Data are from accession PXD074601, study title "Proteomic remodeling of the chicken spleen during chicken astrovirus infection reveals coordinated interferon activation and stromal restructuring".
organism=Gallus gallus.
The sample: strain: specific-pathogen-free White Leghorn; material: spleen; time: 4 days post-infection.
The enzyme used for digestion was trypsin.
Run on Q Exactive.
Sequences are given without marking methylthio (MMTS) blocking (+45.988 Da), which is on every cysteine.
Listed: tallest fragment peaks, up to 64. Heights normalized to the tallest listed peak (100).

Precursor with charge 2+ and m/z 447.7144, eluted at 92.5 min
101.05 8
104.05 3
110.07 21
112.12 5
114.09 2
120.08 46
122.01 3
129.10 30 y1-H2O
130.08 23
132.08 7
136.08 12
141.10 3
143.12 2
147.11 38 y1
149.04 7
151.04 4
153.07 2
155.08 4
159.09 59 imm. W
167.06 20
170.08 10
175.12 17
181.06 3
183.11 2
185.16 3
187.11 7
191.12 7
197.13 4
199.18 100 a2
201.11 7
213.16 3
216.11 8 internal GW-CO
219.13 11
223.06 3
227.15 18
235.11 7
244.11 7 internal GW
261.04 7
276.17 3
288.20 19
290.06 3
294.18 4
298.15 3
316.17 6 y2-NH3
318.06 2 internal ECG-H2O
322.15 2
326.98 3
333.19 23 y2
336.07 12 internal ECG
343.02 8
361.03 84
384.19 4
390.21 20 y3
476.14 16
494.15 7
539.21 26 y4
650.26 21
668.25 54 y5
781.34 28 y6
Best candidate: LIECGWK, 0.99
Calculated mass: 893.4139 Da
Mass error: +0.4 ppm
Matched intensity: 47%
Cleavages seen: 6 of 6
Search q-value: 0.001
Protein: Transcription and mRNA export factor ENY2 (ENY2, A0A8V0XVB6)
Residues: 171-177
Organism: Gallus gallus
Measured neutral mass: 893.414 Da
Residues the ladder does not order: none